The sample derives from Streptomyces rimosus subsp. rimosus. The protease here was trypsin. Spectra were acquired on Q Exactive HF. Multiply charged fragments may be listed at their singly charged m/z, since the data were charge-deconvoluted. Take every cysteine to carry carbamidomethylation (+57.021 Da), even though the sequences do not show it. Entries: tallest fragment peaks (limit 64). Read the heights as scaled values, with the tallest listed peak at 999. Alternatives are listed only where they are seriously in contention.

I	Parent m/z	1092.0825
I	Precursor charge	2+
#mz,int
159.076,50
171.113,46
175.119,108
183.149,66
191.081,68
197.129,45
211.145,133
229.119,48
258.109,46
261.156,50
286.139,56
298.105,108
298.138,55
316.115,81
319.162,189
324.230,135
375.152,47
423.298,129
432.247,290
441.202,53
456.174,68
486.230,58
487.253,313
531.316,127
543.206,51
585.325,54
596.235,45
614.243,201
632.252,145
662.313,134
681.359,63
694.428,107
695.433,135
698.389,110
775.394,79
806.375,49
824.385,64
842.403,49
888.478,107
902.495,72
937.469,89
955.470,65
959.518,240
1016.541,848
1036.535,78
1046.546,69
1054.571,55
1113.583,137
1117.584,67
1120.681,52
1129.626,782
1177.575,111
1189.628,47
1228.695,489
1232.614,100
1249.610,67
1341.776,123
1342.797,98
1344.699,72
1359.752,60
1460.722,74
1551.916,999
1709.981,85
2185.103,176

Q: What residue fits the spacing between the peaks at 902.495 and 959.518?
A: The spacing comes out at 57.023. That corresponds to glycine (G), residue mass 57.021.

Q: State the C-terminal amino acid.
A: Lysine, symbol K.

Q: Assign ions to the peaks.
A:
m/z 319.16: y3+ +GDK
m/z 432.25: y4+ +I
m/z 531.32: y5+ +V
m/z 902.50: y9+
m/z 959.52: y10+ +G
m/z 1016.54: y11+ +G
m/z 1129.63: y12+ +I
m/z 1228.70: y13+ +V
m/z 1341.78: y14+ +L
m/z 1551.92: y16+ +PL
m/z 1709.98: y18+ +GT
m/z 316.12: b3+ +EAD
m/z 632.25: b7+
m/z 955.47: b10+ +PLL
m/z 298.11: b3-H2O+
m/z 456.17: b5-H2O+
m/z 614.24: b7-H2O+
m/z 824.39: b9-H2O+
m/z 937.47: b10-H2O+
m/z 1036.54: b11-H2O+
m/z 159.08: AS internal
m/z 171.11: IG internal
m/z 183.15: PL-CO internal
m/z 211.15: PL internal
m/z 258.11: ADA internal
m/z 286.14: IGD internal
m/z 324.23: PLL internal
m/z 423.30: PLLV internal

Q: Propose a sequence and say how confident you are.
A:
1) EADASGTPLLVIGGGSNLVIGDK (0.99)